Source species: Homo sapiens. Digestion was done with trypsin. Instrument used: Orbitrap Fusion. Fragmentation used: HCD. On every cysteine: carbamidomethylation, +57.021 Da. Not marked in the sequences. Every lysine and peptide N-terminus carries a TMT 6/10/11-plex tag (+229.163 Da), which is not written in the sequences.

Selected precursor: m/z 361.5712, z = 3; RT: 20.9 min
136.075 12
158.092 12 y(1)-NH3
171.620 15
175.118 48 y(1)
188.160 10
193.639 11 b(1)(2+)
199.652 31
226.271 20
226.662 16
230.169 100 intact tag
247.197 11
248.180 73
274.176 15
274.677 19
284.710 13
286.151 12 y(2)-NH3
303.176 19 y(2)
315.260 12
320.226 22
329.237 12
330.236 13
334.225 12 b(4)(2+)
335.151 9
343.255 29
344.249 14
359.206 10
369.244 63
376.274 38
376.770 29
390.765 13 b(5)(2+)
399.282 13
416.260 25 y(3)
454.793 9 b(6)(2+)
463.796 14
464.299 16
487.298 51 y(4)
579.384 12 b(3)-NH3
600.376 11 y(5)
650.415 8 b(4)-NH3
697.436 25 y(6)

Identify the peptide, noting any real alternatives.
RPLALQR
Match probability: 0.99